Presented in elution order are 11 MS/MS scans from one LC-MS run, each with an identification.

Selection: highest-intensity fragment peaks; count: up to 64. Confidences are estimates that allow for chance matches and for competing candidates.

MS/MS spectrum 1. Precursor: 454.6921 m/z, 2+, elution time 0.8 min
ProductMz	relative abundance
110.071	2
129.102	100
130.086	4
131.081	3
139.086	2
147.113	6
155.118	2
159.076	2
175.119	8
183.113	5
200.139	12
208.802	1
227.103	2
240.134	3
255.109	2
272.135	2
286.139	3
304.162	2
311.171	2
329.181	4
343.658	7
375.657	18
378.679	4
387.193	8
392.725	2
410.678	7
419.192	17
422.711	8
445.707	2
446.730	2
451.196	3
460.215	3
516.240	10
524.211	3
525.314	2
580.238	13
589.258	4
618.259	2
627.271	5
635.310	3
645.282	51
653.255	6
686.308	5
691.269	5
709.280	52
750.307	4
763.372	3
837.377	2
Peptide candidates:
  ASPEM(ox)SDR (confidence 90%)
Matched peaks: 131.08: a2, 159.08: b2, 175.12: y1, 272.14: y2-H2O, 343.66: y6-CH4SO^2, 375.66: y6^2, 460.22: y4-CH4SO, 524.21: y4, 589.26: y5-CH4SO, 653.26: y5, 686.31: y6-CH4SO, 750.31: y6

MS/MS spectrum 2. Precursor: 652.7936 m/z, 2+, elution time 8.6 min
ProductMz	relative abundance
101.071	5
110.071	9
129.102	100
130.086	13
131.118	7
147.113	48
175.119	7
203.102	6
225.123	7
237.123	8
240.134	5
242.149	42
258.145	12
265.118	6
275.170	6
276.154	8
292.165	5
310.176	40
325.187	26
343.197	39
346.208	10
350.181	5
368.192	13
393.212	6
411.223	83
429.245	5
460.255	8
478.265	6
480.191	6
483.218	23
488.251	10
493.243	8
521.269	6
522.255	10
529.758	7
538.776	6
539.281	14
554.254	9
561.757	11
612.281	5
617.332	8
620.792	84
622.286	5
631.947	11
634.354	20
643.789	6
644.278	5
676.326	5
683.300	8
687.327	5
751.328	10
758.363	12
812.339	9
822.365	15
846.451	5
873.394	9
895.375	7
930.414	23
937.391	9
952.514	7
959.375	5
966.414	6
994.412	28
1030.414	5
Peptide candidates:
  (pyro)-QAKGDAEEM(ox)AQK (confidence 99%)
Matched peaks: 101.07: Q immonium, 129.10: y1-H2O, 130.09: y1-NH3, 147.11: y1, 258.15: y2-NH3, 275.17: y2, 346.21: y3, 350.18: b4-H2O, 368.19: b4, 429.25: y4-CH4SO, 480.19: b9^2, 483.22: b5, 493.24: y4, 529.76: y10-CH4SO^2, 554.25: b6, 561.76: y10^2, 620.79: p-CH4SO^2, 622.29: y5, 643.79: p-H2O^2, 644.28: p-NH3^2, 683.30: b7, 687.33: y6-CH4SO, 751.33: y6, 758.36: y7-CH4SO, 812.34: b8, 822.37: y7, 873.39: y8-CH4SO, 895.38: b9-CH4SO, 930.41: y9-CH4SO, 937.39: y8, 959.38: b9, 966.41: b10-CH4SO, 994.41: y9, 1030.41: b10

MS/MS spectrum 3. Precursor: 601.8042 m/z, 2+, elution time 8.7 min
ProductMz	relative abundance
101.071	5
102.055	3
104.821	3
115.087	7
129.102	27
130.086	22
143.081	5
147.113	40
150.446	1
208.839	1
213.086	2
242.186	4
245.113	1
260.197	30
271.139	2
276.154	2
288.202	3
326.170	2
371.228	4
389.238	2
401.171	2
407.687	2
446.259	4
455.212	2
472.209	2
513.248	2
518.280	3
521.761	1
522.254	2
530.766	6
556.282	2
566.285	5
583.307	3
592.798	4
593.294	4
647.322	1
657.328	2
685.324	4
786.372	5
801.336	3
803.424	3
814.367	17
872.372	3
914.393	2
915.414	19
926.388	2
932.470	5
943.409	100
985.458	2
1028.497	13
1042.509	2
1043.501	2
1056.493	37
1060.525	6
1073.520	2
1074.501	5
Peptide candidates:
  AAQEREEELK (confidence 99%)
Matched peaks: 101.07: Q immonium, 102.06: E immonium, 115.09: a2, 129.10: y1-H2O, 130.09: y1-NH3, 143.08: b2, 147.11: y1, 242.19: y2-H2O, 260.20: y2, 271.14: b3, 371.23: y3-H2O, 389.24: y3, 407.69: b7^2, 472.21: b8^2, 518.28: y4, 521.76: y8-H2O^2, 522.25: y8-NH3^2, 530.77: y8^2, 556.28: b5, 566.29: y9^2, 592.80: p-H2O^2, 593.29: p-NH3^2, 647.32: y5, 657.33: a6, 685.32: b6, 786.37: a7, 803.42: y6, 814.37: b7, 915.41: a8, 926.39: b8-NH3, 932.47: y7, 943.41: b8, 1028.50: a9, 1042.51: y8-H2O, 1043.50: y8-NH3, 1056.49: b9, 1060.53: y8

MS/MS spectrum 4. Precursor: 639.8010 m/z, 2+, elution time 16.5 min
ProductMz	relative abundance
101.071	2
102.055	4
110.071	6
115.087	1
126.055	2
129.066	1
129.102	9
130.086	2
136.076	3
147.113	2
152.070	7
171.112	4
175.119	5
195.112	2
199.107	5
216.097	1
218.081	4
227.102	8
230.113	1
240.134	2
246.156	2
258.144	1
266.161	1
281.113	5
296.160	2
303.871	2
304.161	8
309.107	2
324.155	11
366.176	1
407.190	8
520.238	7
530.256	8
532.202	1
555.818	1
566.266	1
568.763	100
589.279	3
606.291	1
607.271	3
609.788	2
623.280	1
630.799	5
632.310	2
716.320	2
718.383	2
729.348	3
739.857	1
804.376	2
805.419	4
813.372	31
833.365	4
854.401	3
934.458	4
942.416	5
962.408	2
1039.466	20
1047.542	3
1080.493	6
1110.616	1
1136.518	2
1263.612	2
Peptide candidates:
  AAPPEPGEPEER (confidence 99%)
Matched peaks: 102.06: E immonium, 115.09: a2, 175.12: y1, 195.11: internal-PP, 199.11: internal-PE-CO, 227.10: internal-PE, 240.13: b3, 304.16: y2, 324.16: internal-PPE, 407.19: y7^2, 520.24: y9^2, 530.26: y4, 568.76: y10^2, 607.27: internal-PPEPGE, 630.80: p-H2O^2, 716.32: y6, 813.37: y7, 942.42: y8, 1039.47: y9, 1136.52: y10

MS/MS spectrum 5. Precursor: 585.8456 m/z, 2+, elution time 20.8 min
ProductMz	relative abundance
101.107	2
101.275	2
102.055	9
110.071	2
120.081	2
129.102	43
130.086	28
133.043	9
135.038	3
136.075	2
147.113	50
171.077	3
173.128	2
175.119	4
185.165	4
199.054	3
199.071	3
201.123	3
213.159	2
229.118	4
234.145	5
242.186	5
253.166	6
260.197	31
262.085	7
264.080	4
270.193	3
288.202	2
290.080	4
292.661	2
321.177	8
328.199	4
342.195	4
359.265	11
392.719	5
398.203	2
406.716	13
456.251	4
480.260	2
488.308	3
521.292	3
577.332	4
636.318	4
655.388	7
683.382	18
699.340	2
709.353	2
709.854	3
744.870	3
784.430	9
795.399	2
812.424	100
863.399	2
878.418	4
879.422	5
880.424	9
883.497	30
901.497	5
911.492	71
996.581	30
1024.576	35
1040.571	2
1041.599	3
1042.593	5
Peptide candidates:
  IREGQVEVLK (confidence 99%)
Matched peaks: 101.11: K immonium, 102.06: E immonium, 129.10: y1-H2O, 130.09: y1-NH3, 147.11: y1, 185.17: internal-VL-CO, 201.12: internal-VE-CO, 213.16: internal-VL, 229.12: internal-VE, 242.19: y2-H2O, 253.17: b2-NH3, 260.20: y2, 270.19: b2, 292.66: b5^2, 342.20: b6^2, 359.27: y3, 398.20: b7-NH3^2, 406.72: b7^2, 456.25: b4, 488.31: y4, 577.33: p-NH3^2, 655.39: a6, 683.38: b6, 784.43: a7, 795.40: b7-NH3, 812.42: b7, 883.50: a8, 901.50: y8, 911.49: b8, 996.58: a9, 1024.58: b9, 1040.57: y9-NH3

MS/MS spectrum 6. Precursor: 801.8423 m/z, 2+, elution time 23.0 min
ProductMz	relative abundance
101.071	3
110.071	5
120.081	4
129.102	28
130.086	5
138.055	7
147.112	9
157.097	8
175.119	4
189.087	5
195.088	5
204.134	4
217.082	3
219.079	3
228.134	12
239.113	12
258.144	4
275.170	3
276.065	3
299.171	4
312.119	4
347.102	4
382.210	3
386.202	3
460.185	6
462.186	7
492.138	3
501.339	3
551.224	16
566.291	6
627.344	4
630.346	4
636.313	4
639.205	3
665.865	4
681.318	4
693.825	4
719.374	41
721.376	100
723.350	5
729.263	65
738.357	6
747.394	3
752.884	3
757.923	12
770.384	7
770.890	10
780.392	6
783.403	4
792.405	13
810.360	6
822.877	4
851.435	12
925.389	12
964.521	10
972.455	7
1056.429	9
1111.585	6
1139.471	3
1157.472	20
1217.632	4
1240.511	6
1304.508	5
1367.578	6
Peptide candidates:
  GVAAM(ox)TMDEDYQQK (confidence 99%)
Matched peaks: 101.07: Q immonium, 129.10: a2, 130.09: y1-NH3, 147.11: y1, 157.10: b2, 228.13: b3, 258.14: y2-NH3, 275.17: y2, 299.17: b4, 382.21: b5-CH4SO, 386.20: y3-NH3, 566.29: y4, 681.32: y5, 810.36: y6, 925.39: y7, 1056.43: y8, 1139.47: y9-H2O, 1157.47: y9, 1240.51: y10-CH4SO, 1304.51: y10

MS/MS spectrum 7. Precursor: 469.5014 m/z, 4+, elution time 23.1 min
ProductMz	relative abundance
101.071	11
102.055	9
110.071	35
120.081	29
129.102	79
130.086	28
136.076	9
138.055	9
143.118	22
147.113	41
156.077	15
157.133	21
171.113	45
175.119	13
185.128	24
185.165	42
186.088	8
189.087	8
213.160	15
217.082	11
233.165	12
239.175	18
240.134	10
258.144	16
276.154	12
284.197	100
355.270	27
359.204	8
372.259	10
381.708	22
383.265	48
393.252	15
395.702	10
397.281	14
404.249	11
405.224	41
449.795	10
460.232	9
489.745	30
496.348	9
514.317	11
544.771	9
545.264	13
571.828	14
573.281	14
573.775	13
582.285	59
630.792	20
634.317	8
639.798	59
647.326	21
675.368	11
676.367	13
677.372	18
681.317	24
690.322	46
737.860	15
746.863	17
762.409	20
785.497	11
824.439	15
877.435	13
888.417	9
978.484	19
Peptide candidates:
  VALVITDGQTDSRDKEK (confidence 99%)
Matched peaks: 101.07: Q immonium, 102.06: E immonium, 129.10: y1-H2O, 130.09: y1-NH3, 143.12: a2, 147.11: y1, 157.13: internal-AL-CO, 171.11: b2, 185.13: internal-AL, 185.17: internal-LV-CO, 186.09: internal-GQ, 189.09: internal-TD-CO, 213.16: internal-LV, 217.08: internal-TD, 258.14: y2-H2O, 276.15: y2, 284.20: b3, 355.27: a4, 381.71: y6^2, 383.27: b4, 397.28: internal-ALVI, 404.25: y3, 489.75: y8^2, 496.35: b5, 544.77: y9-H2O^2, 545.26: y9-NH3^2, 573.28: y10-H2O^2, 573.78: y10-NH3^2, 582.29: y10^2, 630.79: y11-H2O^2, 639.80: y11^2, 681.32: y12-H2O^2, 690.32: y12^2, 737.86: y13-H2O^2, 746.86: y13^2, 762.41: y6, 877.44: y7, 978.48: y8

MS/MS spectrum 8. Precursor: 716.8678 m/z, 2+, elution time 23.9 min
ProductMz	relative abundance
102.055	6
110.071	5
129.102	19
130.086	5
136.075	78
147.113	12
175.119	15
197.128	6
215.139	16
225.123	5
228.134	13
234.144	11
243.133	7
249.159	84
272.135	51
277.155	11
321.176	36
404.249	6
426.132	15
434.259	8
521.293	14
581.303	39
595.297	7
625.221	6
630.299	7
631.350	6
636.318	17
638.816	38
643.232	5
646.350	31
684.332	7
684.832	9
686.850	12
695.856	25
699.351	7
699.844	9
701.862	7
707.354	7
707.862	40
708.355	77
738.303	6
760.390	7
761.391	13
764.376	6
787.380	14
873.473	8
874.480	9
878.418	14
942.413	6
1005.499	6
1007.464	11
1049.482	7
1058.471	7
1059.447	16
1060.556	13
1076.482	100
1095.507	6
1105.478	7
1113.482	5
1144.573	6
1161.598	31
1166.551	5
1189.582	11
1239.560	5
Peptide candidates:
  RDPFRDSPLSSR (confidence 90%)
Matched peaks: 175.12: y1, 272.14: b2, 581.30: y10^2, 630.30: y11-NH3^2, 638.82: y11^2, 646.35: y6, 707.86: p-H2O^2, 708.36: p-NH3^2, 787.38: b6, 1144.57: y10-NH3, 1161.60: y10

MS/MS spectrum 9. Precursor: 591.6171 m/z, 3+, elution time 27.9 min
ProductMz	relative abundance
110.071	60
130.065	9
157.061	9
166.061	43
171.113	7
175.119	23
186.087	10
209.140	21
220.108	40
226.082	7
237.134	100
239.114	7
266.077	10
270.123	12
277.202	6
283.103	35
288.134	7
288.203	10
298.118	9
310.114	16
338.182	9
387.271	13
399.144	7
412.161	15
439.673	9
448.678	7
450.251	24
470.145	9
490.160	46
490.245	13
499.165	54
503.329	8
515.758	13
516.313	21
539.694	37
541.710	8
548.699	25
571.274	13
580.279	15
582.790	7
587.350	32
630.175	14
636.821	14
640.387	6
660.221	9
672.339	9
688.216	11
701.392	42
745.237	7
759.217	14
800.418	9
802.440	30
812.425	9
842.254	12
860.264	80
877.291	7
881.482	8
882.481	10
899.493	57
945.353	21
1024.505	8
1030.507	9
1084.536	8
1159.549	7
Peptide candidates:
  EWNALETEC(cam)HSLKR (confidence 99%)
Matched peaks: 110.07: H immonium, 175.12: y1, 288.13: a2, 298.12: b2-H2O, 412.16: b3-H2O, 503.33: y4, 515.76: y8^2, 571.27: y9-H2O^2, 580.28: y9^2, 636.82: y10^2, 640.39: y5, 672.34: y11^2, 800.42: y6, 1030.51: y8, 1159.55: y9

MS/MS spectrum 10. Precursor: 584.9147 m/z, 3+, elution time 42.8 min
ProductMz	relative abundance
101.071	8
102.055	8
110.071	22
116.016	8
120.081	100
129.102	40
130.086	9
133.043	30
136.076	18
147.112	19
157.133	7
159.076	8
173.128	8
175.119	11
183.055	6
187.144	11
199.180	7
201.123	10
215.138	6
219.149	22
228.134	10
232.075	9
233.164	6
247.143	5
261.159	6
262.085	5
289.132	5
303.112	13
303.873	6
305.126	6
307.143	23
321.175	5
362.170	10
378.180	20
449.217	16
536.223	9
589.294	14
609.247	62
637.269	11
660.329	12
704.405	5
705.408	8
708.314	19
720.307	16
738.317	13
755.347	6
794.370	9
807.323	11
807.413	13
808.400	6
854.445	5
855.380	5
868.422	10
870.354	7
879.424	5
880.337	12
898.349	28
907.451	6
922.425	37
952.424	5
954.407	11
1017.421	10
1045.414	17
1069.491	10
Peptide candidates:
  (pyro)-QTWHTTC(cam)FVC(cam)AAC(cam)K (confidence 99%)
Matched peaks: 101.07: Q immonium, 110.07: H immonium, 120.08: F immonium, 129.10: y1-H2O, 130.09: y1-NH3, 133.04: C(cam) immonium, 147.11: y1, 219.15: internal-FV-CO, 232.08: internal-C(cam)A, 247.14: internal-FV, 262.09: internal-TC(cam), 289.13: y2-H2O, 303.11: internal-C(cam)AA, 305.13: y5^2, 307.14: y2, 378.18: y3, 449.22: y4, 536.22: b4, 609.25: y5, 637.27: b5, 708.31: y6, 720.31: b6-H2O, 738.32: b6, 855.38: y7, 870.35: a7, 880.34: b7-H2O, 898.35: b7, 1017.42: a8, 1045.41: b8

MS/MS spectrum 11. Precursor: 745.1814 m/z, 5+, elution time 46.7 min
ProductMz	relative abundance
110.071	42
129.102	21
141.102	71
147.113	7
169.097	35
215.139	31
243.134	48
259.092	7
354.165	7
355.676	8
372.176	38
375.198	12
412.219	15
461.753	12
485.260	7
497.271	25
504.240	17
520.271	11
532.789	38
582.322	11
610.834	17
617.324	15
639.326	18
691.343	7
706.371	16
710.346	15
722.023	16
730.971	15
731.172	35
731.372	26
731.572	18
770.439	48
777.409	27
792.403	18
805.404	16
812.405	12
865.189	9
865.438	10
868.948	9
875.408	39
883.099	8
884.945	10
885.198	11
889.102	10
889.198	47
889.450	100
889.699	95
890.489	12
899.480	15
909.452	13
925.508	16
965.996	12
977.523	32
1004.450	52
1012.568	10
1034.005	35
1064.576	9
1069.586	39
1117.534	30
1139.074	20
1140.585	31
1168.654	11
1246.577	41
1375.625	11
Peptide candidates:
  APPGC(cam)LTPERIPEVHHISQDPLHYSIASVSASQK (confidence 90%)
Matched peaks: 110.07: H immonium, 129.10: y1-H2O, 141.10: a2, 147.11: y1, 169.10: b2, 520.27: y5, 639.33: y12^2, 706.37: y7, 730.97: y33^5, 731.17: y33^5 isotope, 731.37: y33^5 2nd isotope, 731.57: y33^5 3rd isotope, 777.41: y8, 890.49: y9, 909.45: y17^2, 966.00: y18^2, 977.52: y10, 1140.59: y11

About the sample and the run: The sample is from Homo sapiens. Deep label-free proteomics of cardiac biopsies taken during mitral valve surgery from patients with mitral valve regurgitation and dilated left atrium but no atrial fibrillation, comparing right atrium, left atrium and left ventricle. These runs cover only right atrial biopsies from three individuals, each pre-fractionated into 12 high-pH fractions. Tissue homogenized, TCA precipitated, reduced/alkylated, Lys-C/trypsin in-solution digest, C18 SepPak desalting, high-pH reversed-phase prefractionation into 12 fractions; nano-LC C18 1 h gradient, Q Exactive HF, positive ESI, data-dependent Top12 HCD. Recorded for this sample: material: right atrium biopsy; clinical group: mitral valve regurgitation; fraction: 4. Protease for the digest: trypsin. Fragmentation: HCD.